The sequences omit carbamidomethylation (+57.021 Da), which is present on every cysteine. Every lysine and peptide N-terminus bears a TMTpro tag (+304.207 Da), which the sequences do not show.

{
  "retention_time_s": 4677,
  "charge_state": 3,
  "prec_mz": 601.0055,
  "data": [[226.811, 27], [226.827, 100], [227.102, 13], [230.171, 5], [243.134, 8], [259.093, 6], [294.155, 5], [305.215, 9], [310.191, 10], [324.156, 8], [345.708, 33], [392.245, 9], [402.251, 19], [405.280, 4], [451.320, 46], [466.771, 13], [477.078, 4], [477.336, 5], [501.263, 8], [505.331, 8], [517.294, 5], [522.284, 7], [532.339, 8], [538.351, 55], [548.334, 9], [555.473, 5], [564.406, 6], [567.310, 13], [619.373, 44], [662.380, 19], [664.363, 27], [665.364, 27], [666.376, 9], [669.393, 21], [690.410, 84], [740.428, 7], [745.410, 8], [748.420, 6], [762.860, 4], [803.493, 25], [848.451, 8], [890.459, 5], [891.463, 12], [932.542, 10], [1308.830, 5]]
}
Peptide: SINALEEAMSK [confident, 99%]
PTMs: only the fixed ones
Elemental formula: C65[13C]14H135N15[15N]4O25S
Share of listed intensity explained: 44%
Protein: Lon protease (lon, Q6MH16)
Position in protein: 34-44
Observed mass: 1799.995 Da
Order not shown by the fragments: none
Annotated peaks:
b4	690.410
y2	538.351
y1	451.320
b3	619.373
b5	803.493
y3	669.393
b6	932.542
cleaved tag	305.215
b1	392.245
b2	505.331
int(LE)	243.134
y4	740.428
int(EE)	259.093
a2	477.336

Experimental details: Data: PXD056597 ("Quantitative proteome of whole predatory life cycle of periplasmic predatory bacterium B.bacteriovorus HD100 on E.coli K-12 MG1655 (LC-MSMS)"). Derived from Bdellovibrio bacteriovorus HD100. Digestion enzyme: trypsin. These spectra were measured on Orbitrap Fusion Lumos.